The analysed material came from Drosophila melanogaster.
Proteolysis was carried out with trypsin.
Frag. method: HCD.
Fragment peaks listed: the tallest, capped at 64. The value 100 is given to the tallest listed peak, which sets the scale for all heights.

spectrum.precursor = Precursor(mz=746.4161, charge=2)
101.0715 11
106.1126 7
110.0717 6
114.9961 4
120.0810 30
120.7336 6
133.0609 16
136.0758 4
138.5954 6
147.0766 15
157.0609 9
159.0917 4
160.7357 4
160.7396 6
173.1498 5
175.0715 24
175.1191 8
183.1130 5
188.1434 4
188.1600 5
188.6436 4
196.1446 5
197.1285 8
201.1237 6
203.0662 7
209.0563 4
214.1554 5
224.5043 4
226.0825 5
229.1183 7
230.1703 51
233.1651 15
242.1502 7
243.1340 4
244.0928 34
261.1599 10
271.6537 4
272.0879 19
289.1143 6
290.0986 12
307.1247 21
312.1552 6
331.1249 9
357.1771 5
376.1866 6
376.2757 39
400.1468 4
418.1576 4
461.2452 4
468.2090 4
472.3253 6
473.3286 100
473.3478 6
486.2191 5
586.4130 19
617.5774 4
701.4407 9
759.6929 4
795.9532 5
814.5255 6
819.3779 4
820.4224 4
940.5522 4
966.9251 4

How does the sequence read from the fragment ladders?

For precursor m/z 746.4161 and charge 2+: neutral mass 1490.818 Da.

y series, C-terminal end first, starting from the mass of water plus a proton (19.018):
y1 376.2757: +357.2579 = K(+229.16)
y2 473.3286: +97.0529 = P
y3 586.4130: +113.0844 = L/I
y4 701.4407: +115.0277 = D
y5 814.5255: +113.0848 = L/I
Whole peptide (MH+) minus the last y ion: 677.30 = an unread stretch

Reading the b ions from the N-terminus, with a proton (1.007) as the start:
b2 175.0715: +174.0642 = maybe S + S
b3 290.0986: +115.0271 = D
b4 418.1576: +128.0590 = Q

From b 418.1576, y 814.5255 and the neutral mass: 260.15 = a gap that fits F + L/I (order open)

What the steps support is {174.0642}DQ{260.15}LDLPK(+229.16); they leave the rest open. Read L as L or I.

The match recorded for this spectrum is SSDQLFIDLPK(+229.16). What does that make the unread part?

174.0642 = SS (calculated 174.064)
260.15 = LF (calculated 260.152)
Total: 1490.818 Da calculated, 1490.818 Da from the precursor.

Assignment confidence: very high, 99%
Ions assigned: 101.07 is imm Q, 120.08 is imm F, 147.08 is a2, 157.06 is b2-H2O, 175.07 is b2, 201.12 is int ID-CO, 203.07 is int SD, 214.16 is int QL-CO, 229.12 is int ID, 230.17 is cleaved tag, 233.17 is int LF-CO, 242.15 is int QL, 244.09 is int DQ, 261.16 is int LF, 272.09 is b3-H2O, 290.10 is b3, 331.12 is int SDQ, 357.18 is int DQL, 376.19 is int FID, 376.28 is y1, 400.15 is b4-H2O, 418.16 is b4, 473.33 is y2, 586.41 is y3, 701.44 is y4, 814.53 is y5